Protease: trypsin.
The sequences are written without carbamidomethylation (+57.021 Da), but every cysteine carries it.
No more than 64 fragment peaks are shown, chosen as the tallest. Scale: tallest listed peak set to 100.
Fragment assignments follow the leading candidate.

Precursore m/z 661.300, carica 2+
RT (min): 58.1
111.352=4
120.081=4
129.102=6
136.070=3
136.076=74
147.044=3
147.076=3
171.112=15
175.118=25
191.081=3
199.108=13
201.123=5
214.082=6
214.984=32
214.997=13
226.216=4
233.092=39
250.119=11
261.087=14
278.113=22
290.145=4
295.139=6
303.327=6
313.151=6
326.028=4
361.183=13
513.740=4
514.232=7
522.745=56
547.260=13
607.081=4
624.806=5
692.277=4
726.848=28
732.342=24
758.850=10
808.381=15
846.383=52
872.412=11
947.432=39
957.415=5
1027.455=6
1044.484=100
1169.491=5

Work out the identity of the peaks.
immonium Y 136.076, internal PT-CO 171.112, y1 175.118, internal PT 199.108, a2 250.119, b2-NH3 261.087, b2 278.113, y2 290.145, internal NPT-H2O 295.139, internal NPT 313.151, y3 361.183, y9-H2O²⁺ 513.740, y9-NH3²⁺ 514.232, y9²⁺ 522.745, y4 547.260, y6 732.342, y7 846.383, y8 947.432, y9-NH3 1027.455, y9 1044.484

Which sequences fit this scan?
YNPTNANWADR, probability 0.99

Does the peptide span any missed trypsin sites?
The peptide contains none.

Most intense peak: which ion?
The ion at m/z 1044.484 is y9, corresponding to the last 9 residues (PTNANWADR), charge 1+.